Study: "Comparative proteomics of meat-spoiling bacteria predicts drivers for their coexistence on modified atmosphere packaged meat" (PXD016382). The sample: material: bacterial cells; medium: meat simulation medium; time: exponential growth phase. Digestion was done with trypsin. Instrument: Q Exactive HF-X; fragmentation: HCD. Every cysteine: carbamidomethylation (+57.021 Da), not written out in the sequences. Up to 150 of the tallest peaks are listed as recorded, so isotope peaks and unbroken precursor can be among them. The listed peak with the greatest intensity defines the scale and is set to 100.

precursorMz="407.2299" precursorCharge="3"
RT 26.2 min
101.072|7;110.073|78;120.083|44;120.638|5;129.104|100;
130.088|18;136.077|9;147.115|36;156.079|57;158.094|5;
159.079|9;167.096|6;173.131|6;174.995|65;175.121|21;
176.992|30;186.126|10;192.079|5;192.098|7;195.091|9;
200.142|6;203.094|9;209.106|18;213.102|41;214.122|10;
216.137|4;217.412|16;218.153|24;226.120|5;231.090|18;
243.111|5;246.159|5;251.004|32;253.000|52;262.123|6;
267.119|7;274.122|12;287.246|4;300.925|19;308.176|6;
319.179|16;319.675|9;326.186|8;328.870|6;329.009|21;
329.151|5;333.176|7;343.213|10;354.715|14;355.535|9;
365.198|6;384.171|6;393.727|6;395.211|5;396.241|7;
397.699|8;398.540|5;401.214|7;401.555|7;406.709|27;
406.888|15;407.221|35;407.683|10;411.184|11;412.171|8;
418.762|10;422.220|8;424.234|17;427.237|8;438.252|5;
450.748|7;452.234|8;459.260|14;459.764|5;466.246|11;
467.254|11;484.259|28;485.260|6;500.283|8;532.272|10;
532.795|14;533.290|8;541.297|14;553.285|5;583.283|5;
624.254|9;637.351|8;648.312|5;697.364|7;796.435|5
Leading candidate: SKAHVNVGTIGH
Estimated confidence: 0.99
Formula: C52H86N18O16
Monoisotopic mass: 1218.6469 Da
Precursor mass error: +17.1 ppm
Share of listed intensity explained: 27%
Bond coverage: 9 of 11
Source protein: Elongation factor Tu (tuf, A0A1D2KGU1)
Protein's organism: Brochothrix thermosphacta
Precursor neutral mass: 1218.668 Da
Termini: one end was not made by the enzyme
Order not fixed by the main ion series: S1-K2, A3-H4
Peak assignments: {"110.073": "imm H", "156.079": "y1", "195.091": "y2-H2O", "213.102": "y2", "214.122": "y4²⁺", "216.137": "b2", "308.176": "y3-H2O", "319.179": "b6²⁺", "326.186": "y3", "396.241": "a4", "401.555": "prec-NH3³⁺", "422.220": "internal-AHVN", "424.234": "b4", "427.237": "y4", "466.246": "y5-H2O", "484.259": "y5", "485.260": "y5 isotope", "532.795": "b11²⁺", "637.351": "b6", "697.364": "y7", "796.435": "y8"}